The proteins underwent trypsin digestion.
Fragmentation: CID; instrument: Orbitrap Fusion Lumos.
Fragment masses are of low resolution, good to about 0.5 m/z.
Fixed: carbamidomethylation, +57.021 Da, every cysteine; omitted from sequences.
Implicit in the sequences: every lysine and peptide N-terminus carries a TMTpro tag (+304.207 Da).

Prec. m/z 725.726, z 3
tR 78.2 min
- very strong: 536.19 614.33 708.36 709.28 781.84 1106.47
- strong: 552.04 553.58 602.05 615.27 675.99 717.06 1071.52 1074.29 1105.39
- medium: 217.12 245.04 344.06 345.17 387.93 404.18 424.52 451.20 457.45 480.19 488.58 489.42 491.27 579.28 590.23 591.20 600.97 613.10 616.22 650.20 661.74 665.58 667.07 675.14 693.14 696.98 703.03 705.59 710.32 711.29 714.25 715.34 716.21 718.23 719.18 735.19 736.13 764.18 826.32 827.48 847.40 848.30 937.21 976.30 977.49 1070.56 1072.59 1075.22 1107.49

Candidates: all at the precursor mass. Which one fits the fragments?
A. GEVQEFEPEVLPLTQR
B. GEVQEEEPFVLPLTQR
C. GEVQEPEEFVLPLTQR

B (GEVQEEEPFVLPLTQR). Per candidate, the matched b and y ions number 8 for A, 11 for B and 9 for C.

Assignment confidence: very high
Annotated peaks: y3 (404.18), y5 (614.33), y7 (826.32), y9 (1070.56), y9++ (536.19), b2 (491.27), b3 (590.23), b5 (847.40), b6 (976.30), b7 (1105.39), b8++ (602.05), b9++ (675.14), b11++ (781.84), y5 13C (615.27), b5 13C (848.30)